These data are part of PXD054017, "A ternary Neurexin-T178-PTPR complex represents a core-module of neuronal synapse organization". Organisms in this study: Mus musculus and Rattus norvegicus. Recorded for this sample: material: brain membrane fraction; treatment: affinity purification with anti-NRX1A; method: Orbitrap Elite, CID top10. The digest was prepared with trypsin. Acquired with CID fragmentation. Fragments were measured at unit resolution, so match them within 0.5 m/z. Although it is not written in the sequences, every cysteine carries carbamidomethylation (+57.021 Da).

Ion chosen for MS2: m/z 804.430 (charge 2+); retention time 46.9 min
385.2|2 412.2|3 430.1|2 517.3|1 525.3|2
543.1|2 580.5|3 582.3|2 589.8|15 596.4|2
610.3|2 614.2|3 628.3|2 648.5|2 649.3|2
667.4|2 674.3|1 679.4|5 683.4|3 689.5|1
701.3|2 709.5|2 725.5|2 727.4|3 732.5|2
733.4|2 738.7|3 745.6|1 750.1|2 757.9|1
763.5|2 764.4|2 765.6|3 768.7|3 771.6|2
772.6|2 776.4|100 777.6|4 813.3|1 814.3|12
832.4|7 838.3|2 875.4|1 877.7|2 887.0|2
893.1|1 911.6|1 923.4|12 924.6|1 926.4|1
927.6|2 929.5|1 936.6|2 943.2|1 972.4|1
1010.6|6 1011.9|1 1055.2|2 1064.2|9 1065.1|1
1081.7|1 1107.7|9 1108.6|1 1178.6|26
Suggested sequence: ALSSAPASFPPPPAAAR
Confidence in the match: 0.99
Share of listed intensity explained: 65%; Backbone bonds with an ion: 6 of 16; Precursor neutral mass: 1606.845 Da; Order not shown by the fragments: A1-A5, P6-A7, P12-R17
Fragment annotation: 412.2 b5-H2O, 430.1 b5, 582.3 y6, 589.8 y12^2, 679.4 y7, 776.4 y8, 777.6 y8+i, 814.3 b9-H2O, 832.4 b9, 923.4 y9, 924.6 y9+i, 1010.6 y10, 1178.6 y12